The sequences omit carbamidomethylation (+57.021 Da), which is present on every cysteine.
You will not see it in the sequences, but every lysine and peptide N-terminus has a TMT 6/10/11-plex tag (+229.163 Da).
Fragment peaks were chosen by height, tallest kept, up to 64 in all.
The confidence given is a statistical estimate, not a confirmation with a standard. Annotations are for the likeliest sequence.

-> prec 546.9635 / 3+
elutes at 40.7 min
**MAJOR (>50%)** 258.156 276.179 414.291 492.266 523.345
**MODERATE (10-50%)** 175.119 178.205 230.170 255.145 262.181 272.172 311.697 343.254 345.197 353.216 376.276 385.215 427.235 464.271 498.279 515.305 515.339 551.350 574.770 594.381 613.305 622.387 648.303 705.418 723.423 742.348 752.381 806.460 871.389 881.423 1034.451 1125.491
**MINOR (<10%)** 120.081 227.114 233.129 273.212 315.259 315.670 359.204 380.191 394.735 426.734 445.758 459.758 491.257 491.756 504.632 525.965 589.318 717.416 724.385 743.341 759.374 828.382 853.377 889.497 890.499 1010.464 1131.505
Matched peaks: 376.276 y1 +K, 523.345 y2 +F, 594.381 y3 +A, 723.423 y4 +E, 613.305 y8²⁺, 343.254 b1 +L, 414.291 b2 +A, 551.350 b3 +H, 276.179 b3²⁺, 622.387 b4 +A, 311.697 b4²⁺, 385.215 b5²⁺ +M[+15.9949], 705.418 y4-H2O, 806.460 y5-CH4SO, 315.259 a1, 120.081 imm F, 230.170 intact tag
Peptide call: LAHAM[+15.9949]M[+15.9949]EAFK
Confidence: 99%
Could also be: none in contention
PTMs: oxidation on M5 and oxidation on M6
Precursor mass error: +0.7 ppm
Bond coverage: 9 of 9
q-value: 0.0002
Protein match: PTB-containing, cubilin and LRP1-interacting protein (Pid1, Q3UBG2)
Residues: 178-187
Protein's organism: Mus musculus
Another precursor seems to contribute: DFPYEEDSRPR [z=3] - 175.119 y1, 272.172 y2, 492.266 b2, 515.305 y4, 589.318 b3, 752.381 b4, 759.374 y6, 881.423 b5, 1010.464 b6, 1125.491 b7

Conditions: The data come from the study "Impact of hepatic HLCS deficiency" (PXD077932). The sample comes from Mus musculus. The sample: run type: fraction series; material: liver; genotype: Hlcs floxed; time: 24 h fasted; tmt mix: eGFP-injected control and iCre-injected Hlcs liver knockout; fraction: 6. Proteins were cut into peptides with trypsin. Instrument and fragmentation method: Orbitrap Fusion Lumos, HCD.